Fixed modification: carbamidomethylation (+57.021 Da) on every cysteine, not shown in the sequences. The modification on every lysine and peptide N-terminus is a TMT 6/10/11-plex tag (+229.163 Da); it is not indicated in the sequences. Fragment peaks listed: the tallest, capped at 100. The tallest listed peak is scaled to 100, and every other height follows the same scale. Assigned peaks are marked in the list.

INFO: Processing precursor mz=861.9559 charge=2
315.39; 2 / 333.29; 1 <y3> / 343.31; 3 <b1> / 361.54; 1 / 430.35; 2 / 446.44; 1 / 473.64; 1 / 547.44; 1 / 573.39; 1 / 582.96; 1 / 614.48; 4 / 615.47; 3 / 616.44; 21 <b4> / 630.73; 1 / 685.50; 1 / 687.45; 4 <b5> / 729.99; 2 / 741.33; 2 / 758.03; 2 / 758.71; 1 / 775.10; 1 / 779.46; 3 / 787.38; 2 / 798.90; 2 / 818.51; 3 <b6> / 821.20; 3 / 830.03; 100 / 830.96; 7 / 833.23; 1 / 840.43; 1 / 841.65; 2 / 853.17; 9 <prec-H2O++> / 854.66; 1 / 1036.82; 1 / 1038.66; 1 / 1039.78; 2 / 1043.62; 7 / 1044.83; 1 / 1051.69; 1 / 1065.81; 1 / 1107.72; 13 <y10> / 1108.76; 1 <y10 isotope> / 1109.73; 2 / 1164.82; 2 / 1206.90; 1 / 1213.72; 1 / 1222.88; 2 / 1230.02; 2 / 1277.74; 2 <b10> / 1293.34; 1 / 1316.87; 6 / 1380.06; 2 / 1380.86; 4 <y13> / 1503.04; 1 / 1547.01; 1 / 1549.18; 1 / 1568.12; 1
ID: ISADAMM[+15.9949]QALLGTR
Certainty: very likely
Also possible: none in contention
Modified residues: oxidation on M7; Calculated monoisotopic mass: 1721.9007 Da; Precursor mass error: -2.0 ppm; Explained intensity: 25%; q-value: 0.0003; Protein match: Troponin I, cardiac muscle (Tnni3, P48787); Location: 150-163; Organism: Mus musculus; Observed mass: 1721.897 Da

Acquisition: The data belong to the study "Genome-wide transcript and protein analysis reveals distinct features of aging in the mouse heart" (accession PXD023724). The analysed material came from Mus musculus. The sample: strain: Diversity Outbred; material: heart; mixed in run: 10 mice of ages 6, 12 and 18 months, both sexes. Enzymatic digestion was performed using trypsin. These are CID spectra acquired on Orbitrap Fusion. Fragment m/z values are accurate only to about 0.5.